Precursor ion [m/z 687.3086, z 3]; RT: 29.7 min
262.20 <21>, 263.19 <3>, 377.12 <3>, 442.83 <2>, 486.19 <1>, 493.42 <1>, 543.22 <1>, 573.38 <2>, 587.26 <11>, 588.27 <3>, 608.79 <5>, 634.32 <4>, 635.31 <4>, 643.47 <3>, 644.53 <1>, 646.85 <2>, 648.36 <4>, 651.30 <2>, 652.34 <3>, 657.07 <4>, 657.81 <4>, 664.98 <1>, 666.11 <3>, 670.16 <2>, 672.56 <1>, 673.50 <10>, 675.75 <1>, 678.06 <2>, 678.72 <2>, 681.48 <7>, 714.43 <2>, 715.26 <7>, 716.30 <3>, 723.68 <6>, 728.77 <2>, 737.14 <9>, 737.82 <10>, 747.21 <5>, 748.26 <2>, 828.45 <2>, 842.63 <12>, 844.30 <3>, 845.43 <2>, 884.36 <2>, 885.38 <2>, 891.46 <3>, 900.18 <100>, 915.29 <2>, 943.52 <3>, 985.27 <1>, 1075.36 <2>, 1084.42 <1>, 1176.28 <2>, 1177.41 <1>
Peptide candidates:
* [TMT6plex]-ANQGDEAC[Carbamidomethyl]THC[Carbamidomethyl]PIN[Deamidated]SR | 99%
PTMs: a TMT 6/10/11-plex tag on the N-terminus, carbamidomethylation on C8, carbamidomethylation on C11 and deamidation on N14 | Molecular formula: C78[13C]4H131N26[15N]O31S2 | Mass error: -0.5 ppm | Backbone bonds with an ion: 10 of 15 | Protein match: Ephrin type-B receptor 2 (Ephb2, P54763) | Neutral mass: 2058.904 Da | Order not fixed by the main ion series: A1-Q3, G4-D5, A7-C8, P12-I13
Interpreted peaks: 262.20: y2, 377.12: y3, 543.22: b3, 587.26: y5, 588.27: y5 M+1, 608.79: y10++, 648.36: b10-H2O++, 673.50: y11++, 715.26: b5, 716.30: b5 M+1, 737.14: b11++, 747.21: y6, 748.26: y6 M+1, 842.63: b13++, 844.30: b6, 845.43: b6 M+1, 884.36: y7, 900.18: b14++, 943.52: b15++, 1075.36: b8

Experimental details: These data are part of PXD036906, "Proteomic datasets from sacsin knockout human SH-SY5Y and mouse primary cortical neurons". Origin (species): Mus musculus. The digesting enzyme was trypsin. Precursors were fragmented using CID. Fragment m/z values are accurate only to about 0.5.